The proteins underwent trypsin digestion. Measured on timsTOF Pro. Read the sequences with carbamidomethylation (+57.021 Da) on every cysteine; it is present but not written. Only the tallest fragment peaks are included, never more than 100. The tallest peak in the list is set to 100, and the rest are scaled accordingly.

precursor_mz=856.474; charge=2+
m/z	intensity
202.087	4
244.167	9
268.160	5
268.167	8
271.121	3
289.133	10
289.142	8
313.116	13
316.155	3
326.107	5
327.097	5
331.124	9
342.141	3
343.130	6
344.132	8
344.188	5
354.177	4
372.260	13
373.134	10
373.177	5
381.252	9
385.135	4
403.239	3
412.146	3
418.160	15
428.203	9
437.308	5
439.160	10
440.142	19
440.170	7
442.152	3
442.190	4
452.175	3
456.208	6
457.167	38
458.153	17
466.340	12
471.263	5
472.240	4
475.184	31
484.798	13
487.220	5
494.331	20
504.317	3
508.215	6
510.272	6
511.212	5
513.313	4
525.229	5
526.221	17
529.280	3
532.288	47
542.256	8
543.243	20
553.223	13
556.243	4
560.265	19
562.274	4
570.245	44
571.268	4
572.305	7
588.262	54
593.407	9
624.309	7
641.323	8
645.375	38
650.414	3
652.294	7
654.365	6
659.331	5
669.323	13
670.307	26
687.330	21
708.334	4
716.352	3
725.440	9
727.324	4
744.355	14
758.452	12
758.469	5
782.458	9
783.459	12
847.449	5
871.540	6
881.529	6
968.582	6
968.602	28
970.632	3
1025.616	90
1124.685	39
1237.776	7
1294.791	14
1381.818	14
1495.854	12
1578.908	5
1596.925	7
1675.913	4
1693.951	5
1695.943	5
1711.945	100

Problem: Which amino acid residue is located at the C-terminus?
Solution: K, lysine.

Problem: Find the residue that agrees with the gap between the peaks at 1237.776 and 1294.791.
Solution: Delta = 57.015; match: glycine (G) (residue mass 57.021).

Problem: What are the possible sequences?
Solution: DTNSGLVGPLLICKPK
Assignment confidence: 99%

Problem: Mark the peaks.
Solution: 1711.945 prec, 1025.616 y9, 588.262 b6, 532.288 y4, 570.245 b6-H2O, 1124.685 y10, 457.167 b5-H2O, 645.375 y5, 475.184 b5, 968.602 y8, 670.307 b7-NH3, 687.330 b7, 560.265 a6, 458.153 b5-NH3, 418.160 b4, 744.355 b8, 1381.818 y13, 1294.791 y12, 313.116 b3-H2O, 372.260 y3, 484.798 y8^2+, 669.323 b7-H2O, 758.452 y6, 1495.854 y14, 289.133 internal CK, 331.124 b3, 381.252 internal GPLL, 725.440 internal PLLICK, 244.167 y2, 268.167 internal GPL, 1237.776 y11, 1596.925 y15, 871.540 y7, 1578.908 y15-H2O, 659.331 a7, 727.324 b8-NH3, 513.313 y9^2+, 716.352 a8